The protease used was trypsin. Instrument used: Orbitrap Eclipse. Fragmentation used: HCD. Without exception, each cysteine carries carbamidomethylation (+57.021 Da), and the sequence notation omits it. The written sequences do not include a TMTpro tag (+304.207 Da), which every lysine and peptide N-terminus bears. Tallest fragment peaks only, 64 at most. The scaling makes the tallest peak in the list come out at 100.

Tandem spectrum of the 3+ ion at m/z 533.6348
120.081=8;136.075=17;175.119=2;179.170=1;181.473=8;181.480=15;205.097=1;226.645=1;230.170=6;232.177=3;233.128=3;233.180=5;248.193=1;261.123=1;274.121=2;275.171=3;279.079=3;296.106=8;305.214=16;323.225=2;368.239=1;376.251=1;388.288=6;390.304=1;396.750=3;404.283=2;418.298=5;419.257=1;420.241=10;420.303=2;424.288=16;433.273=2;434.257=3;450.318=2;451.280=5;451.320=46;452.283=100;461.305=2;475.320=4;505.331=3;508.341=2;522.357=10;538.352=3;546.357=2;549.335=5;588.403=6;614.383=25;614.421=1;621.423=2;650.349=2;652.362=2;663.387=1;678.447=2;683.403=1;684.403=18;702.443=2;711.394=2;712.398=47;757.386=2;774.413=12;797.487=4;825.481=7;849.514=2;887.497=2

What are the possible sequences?
FPYLCYK, probability 99%

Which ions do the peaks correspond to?
imm. F (120.081); imm. Y (136.075); internal PY-CO (233.128); internal PY (261.123); internal LC (274.121); cleaved tag (305.214); a1 (424.288); y1 (451.320); b1 (452.283); b2 (549.335); y2 (614.383); a3 (684.403); b3 (712.398); y3-NH3 (757.386); y3 (774.413); a4 (797.487); b4 (825.481); y4 (887.497)

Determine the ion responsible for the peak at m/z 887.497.
Peak at m/z 887.497, assigned y4: the last 4 residues (LCYK), charge 1+.

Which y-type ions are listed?
y1, y2, y3 and y4.

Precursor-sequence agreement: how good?
Compared with the calculated m/z (533.6347), the error amounts to +0.1 ppm.

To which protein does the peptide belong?
Sodium-dependent noradrenaline transporter (SLC6A2, P23975, Homo sapiens), residues 82 to 88; number of other genes with the same peptide: 13.